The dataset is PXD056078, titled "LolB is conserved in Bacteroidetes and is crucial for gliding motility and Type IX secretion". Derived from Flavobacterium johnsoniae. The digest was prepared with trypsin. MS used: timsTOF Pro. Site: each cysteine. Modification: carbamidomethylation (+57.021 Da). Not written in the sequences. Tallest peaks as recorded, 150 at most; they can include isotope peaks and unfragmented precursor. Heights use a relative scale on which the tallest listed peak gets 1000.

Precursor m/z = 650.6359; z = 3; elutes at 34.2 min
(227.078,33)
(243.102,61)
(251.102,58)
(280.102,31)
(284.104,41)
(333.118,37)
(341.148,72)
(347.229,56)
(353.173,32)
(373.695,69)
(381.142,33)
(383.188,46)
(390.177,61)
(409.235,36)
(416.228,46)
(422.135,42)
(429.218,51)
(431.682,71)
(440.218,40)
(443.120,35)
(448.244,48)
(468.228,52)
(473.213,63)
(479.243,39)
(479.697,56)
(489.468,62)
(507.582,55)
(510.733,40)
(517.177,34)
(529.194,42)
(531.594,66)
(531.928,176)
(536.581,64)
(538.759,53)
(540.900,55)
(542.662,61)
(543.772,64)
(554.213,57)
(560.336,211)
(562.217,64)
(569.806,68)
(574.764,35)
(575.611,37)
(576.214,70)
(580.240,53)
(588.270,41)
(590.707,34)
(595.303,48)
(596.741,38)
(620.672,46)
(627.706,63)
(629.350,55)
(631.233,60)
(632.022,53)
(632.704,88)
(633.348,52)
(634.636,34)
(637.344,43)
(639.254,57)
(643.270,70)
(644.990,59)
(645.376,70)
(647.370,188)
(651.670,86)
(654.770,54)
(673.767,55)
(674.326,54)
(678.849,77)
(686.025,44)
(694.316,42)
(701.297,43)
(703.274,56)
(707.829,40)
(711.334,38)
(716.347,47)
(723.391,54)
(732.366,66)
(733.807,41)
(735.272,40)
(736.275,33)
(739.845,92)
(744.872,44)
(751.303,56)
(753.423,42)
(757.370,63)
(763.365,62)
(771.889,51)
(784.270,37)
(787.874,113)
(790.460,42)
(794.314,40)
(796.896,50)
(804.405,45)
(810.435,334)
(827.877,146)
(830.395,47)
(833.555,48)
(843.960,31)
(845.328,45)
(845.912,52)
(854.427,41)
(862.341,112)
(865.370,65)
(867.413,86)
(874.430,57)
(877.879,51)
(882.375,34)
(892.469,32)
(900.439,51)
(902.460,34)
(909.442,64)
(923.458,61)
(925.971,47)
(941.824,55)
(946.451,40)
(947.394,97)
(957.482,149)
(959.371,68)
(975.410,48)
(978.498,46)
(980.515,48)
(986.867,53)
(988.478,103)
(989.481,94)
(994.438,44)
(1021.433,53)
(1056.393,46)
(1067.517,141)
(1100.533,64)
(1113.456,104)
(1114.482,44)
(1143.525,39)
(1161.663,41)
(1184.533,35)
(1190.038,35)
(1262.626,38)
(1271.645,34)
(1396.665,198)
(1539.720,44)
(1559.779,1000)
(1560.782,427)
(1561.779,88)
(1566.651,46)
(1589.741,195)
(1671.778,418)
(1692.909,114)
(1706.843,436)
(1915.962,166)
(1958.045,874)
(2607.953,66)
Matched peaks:
| m/z | ion |
|---|---|
| 251.102 | a2 |
| 347.229 | y3 |
| 479.243 | y8++ |
| 560.336 | y5 |
| 647.370 | y6 |
| 751.303 | b6 |
| 787.874 | y13++ |
| 810.435 | y7 |
| 827.877 | y14-NH3++ |
| 957.482 | y8 |
| 1067.517 | y9-H2O |
| 1671.778 | y14 |
Matches: {"YDPFNNNQM(ox)YSVNSIK": "highly likely"}
Modifications: oxidation on M9 | Calculated mass: 1948.8625 Da | Error: +12.0 ppm | Matched intensity: 16% | Bond coverage: 8 of 15 | From protein: SusC-like TonB-dependent receptor (Fjoh_0403, A5FMY7) | Residues: 717-732 | Order not shown by the fragments: Y1-D2, F4-N6, N7-Q8, V12-N13, S14-K16